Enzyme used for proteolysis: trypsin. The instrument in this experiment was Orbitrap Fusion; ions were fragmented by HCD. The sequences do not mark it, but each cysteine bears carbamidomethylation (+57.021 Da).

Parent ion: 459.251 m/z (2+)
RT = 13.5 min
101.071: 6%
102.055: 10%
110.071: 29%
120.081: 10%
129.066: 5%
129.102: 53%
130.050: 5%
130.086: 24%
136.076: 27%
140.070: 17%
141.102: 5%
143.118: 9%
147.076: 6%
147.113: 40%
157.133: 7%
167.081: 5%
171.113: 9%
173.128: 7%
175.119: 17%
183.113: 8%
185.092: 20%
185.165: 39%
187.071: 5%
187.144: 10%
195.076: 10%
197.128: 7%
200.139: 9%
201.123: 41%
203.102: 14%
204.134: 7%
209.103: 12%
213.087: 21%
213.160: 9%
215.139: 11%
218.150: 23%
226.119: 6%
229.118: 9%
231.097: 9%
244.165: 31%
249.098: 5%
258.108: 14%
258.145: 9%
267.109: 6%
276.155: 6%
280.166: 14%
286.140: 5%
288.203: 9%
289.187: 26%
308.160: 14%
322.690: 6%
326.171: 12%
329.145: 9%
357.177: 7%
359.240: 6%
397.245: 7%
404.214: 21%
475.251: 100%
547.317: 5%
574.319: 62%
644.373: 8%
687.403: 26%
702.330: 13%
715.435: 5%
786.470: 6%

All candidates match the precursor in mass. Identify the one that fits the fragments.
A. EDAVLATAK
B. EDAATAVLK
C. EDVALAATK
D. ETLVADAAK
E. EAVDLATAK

D, namely ETLVADAAK.

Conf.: 99%
Marked peaks:
475.251  y5
574.319  y6
129.102  y1-18
201.123  y2-17
147.113  y1
185.165  int LV-28
687.403  y7
289.187  y3
130.086  y1-17
218.150  y2
404.214  y4
213.087  b2-18
203.102  a2
258.108  int ADA
326.171  b3-18
215.139  int TL
102.055  a1
187.144  int TL-28
200.139  y2-18
143.118  int VA-28
213.160  int LV
171.113  int VA
329.145  int ADAA
231.097  b2
197.128  int TL-18
357.177  int VADA
187.071  int AD
286.140  int VAD